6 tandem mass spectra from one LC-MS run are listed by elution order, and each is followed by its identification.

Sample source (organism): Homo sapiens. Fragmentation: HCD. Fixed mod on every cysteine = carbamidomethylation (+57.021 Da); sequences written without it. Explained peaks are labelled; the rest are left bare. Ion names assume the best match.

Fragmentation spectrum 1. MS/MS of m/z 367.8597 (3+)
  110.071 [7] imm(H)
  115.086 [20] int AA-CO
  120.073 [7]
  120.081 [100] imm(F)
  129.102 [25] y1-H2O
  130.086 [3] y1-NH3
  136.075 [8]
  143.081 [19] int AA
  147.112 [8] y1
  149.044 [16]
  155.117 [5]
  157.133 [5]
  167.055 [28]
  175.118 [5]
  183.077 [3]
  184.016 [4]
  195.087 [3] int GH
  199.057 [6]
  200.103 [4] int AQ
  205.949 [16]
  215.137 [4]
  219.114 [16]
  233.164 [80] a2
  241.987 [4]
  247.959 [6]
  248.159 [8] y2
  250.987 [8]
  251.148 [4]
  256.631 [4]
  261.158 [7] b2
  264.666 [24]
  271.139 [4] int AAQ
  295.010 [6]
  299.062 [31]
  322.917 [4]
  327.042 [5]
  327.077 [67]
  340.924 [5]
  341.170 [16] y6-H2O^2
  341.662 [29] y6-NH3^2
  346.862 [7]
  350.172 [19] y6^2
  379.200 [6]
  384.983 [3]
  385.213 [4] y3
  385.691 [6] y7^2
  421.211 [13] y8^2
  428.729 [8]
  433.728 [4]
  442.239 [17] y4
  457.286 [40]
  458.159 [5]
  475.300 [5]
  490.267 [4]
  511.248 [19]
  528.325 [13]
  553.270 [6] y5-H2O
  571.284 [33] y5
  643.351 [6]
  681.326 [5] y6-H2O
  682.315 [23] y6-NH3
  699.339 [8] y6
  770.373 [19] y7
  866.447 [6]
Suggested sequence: FIAAQEGHTK, 99%
Protein match: Ankyrin repeat and SOCS box protein 3 (ASB3, Q9Y575)
Taxon: Homo sapiens

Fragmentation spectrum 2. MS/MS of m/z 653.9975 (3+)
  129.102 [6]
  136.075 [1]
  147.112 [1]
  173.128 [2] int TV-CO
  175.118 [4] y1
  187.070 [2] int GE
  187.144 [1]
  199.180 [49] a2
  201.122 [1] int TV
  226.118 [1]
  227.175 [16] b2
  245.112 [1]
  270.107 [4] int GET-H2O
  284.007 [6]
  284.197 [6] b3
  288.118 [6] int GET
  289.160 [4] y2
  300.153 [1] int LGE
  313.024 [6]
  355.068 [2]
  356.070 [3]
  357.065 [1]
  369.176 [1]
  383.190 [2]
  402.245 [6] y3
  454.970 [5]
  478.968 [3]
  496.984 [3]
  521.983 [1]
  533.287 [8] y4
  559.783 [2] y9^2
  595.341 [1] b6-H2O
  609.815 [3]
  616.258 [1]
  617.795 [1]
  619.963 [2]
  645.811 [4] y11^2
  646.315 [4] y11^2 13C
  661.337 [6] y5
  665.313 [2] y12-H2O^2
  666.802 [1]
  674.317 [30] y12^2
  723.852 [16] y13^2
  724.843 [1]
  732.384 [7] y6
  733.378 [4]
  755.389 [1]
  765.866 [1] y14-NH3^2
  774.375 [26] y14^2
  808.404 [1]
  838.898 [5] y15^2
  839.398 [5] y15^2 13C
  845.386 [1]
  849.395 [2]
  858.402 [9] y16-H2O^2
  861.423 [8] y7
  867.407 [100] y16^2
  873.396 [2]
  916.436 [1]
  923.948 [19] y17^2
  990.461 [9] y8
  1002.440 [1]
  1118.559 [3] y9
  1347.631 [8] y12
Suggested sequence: LLGETVGGDKEEAQMINR, 99%
Protein match: Ankyrin repeat and SOCS box protein 6 (ASB6, Q9NWX5)
Taxon: Homo sapiens

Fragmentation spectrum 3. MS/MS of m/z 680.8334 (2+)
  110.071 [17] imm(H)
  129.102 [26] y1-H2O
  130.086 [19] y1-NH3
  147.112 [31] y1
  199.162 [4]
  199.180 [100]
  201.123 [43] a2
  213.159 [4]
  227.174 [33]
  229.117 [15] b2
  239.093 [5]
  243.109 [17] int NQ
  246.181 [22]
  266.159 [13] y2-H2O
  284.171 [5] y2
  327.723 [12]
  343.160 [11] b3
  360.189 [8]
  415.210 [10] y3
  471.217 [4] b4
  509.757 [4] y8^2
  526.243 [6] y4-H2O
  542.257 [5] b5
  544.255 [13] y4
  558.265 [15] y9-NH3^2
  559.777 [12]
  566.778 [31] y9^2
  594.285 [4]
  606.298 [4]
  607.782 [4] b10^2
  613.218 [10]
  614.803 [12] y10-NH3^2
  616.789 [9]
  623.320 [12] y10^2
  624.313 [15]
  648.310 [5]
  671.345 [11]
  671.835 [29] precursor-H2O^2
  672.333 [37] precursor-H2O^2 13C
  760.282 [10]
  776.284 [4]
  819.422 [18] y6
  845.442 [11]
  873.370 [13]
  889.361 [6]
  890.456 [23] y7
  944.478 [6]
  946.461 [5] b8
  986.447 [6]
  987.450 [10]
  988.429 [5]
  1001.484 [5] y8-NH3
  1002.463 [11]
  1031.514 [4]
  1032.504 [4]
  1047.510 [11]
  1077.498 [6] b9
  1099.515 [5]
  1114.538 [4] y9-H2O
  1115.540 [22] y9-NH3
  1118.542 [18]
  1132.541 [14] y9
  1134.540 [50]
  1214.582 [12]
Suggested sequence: DLNQAFKEMHK, 99%
Protein match: Cullin-5 (CUL5, Q93034)
Taxon: Homo sapiens

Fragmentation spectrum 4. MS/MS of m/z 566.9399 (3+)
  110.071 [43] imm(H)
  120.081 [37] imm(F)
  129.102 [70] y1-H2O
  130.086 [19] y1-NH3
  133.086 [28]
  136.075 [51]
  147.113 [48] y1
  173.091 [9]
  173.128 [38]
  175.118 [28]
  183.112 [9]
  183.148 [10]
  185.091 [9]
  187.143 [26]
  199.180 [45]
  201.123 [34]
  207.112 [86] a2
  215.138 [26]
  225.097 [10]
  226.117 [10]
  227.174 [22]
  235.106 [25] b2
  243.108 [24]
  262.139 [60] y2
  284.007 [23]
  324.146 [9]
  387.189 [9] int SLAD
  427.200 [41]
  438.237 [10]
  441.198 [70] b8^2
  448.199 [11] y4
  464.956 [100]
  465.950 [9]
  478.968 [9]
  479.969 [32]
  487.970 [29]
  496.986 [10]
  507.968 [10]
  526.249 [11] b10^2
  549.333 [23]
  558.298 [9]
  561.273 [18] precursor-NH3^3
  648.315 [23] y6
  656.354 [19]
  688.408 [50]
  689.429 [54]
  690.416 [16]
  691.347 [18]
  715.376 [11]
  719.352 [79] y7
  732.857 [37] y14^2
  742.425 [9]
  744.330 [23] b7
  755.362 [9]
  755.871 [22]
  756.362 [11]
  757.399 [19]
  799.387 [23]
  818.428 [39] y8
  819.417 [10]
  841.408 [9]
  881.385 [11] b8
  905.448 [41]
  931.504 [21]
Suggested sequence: SFSHDGLHVASLADDK, 99%
Protein match: WD repeat and SOCS box-containing protein 1 (WSB1, Q9Y6I7)
Taxon: Homo sapiens

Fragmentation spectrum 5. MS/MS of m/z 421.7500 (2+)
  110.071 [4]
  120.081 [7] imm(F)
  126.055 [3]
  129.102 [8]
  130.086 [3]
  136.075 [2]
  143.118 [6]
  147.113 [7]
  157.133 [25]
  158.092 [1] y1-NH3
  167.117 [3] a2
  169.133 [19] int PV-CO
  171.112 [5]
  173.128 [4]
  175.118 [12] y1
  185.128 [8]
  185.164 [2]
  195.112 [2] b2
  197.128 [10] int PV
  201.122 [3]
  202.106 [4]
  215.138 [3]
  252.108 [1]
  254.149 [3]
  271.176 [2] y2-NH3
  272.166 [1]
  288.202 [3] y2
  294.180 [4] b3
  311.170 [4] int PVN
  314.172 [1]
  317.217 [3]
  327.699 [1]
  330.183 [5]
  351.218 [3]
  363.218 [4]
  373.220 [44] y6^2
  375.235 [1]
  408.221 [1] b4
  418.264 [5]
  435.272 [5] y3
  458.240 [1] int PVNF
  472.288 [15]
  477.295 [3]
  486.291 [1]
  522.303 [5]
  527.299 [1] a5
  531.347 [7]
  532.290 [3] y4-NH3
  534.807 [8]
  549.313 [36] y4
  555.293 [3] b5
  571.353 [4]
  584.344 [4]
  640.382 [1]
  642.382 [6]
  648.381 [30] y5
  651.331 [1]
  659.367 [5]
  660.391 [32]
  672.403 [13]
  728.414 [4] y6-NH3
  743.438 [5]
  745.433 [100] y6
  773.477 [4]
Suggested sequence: PPVNFLR, 90%
Protein match: Protein-L-isoaspartate O-methyltransferase domain-containing protein 2 (PCMTD2, Q9NV79)
Taxon: Homo sapiens

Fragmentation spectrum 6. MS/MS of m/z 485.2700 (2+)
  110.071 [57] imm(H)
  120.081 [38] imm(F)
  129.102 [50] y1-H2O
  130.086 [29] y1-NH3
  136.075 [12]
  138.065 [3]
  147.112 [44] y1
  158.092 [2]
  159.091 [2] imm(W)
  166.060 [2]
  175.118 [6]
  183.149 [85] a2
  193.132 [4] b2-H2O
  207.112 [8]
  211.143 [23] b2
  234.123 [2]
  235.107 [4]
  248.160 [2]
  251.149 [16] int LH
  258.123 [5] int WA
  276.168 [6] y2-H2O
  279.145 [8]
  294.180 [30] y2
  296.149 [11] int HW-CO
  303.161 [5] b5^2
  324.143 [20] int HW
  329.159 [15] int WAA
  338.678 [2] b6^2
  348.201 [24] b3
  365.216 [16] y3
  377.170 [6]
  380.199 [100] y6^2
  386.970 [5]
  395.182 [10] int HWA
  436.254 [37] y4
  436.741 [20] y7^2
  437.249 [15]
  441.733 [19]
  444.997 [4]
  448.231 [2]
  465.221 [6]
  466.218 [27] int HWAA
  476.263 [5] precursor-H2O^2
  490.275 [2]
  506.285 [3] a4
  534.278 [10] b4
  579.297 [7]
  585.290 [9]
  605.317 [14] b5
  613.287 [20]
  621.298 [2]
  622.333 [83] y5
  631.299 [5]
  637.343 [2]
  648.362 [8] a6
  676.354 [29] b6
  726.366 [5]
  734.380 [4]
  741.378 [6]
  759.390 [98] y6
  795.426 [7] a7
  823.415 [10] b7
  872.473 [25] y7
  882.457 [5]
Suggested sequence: PLHWAAFK, 99%
Protein match: Ankyrin repeat and SOCS box protein 8 (ASB8, Q9H765)
Taxon: Homo sapiens